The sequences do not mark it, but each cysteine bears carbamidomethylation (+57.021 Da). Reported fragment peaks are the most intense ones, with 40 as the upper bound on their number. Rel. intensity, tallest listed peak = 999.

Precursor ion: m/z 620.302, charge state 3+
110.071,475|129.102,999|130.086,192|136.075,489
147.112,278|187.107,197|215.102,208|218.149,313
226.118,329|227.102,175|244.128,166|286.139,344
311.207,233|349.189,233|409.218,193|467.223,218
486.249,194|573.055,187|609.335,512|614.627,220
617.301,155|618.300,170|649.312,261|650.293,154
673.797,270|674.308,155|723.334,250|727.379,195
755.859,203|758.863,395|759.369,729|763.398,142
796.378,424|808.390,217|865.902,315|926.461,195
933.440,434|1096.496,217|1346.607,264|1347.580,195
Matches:
1. KDVAVSYYHFYHMAK (confidence 99%)
Modified residues: none
Molecular formula: C88H123N21O22S
Monoisotopic mass: 1857.8872 Da
Residues the ladder does not order: S6-Y7
Labelled peaks:
110.07	imm(H)
129.10	y1-H2O
130.09	y1-NH3
136.08	imm(Y)
147.11	y1
187.11	int(VS)
215.10	int(DV)
218.15	y2
226.12	b2-H2O
227.10	b2-NH3
244.13	b2
286.14	int(DVA)
349.19	y3
467.22	y7 2+
486.25	y4
614.63	precursor-NH3 3+
649.31	y5
673.80	y10 2+
723.33	y11 2+
755.86	b12 2+
758.86	y12 2+
763.40	b7
796.38	y6
808.39	y13 2+
865.90	y14 2+
926.46	b8
933.44	y7
1096.50	y8
1346.61	y10

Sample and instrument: The sample was prepared from Homo sapiens. MS/MS fragmentation: HCD.